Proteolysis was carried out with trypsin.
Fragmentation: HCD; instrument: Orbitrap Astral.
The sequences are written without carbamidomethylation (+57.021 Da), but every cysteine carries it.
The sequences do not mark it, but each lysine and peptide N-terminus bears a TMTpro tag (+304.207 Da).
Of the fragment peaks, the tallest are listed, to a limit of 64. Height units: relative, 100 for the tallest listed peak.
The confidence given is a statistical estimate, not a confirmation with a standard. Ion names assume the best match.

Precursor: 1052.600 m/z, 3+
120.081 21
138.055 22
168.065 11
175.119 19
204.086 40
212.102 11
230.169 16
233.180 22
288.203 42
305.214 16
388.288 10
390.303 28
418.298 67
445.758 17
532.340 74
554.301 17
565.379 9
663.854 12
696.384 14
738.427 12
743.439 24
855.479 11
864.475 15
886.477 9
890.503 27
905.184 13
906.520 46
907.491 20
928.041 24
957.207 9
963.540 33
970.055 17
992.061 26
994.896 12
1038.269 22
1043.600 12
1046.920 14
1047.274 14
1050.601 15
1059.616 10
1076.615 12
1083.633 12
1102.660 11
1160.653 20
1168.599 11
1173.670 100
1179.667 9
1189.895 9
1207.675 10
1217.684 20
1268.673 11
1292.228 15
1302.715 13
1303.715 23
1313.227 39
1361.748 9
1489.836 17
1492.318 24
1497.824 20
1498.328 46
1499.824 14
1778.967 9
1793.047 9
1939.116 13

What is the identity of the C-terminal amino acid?
Arginine, written R.

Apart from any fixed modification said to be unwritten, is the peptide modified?
No modifications to list.

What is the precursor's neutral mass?
(m/z − 1.00728) × 3 = 3154.778 Da.

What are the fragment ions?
{"120.081": "immonium F", "175.119": "y1", "212.102": "NP internal", "288.203": "y2", "305.214": "cleaved tag", "390.303": "a1", "418.298": "b1", "532.340": "b2", "554.301": "y4", "738.427": "y6", "743.439": "b4", "890.503": "b5", "906.520": "y8", "963.540": "y9", "970.055": "y15 2+", "992.061": "b12 2+", "1046.920": "prec-NH3 3+", "1076.615": "y10", "1102.660": "b7", "1173.670": "y11", "1217.684": "b8", "1302.715": "y12", "1303.715": "y21-H2O 2+", "1361.748": "b20-NH3 2+", "1939.116": "y15"}

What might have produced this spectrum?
{"LNPNFLVDFGKEPLGPALAHELR": 0.99}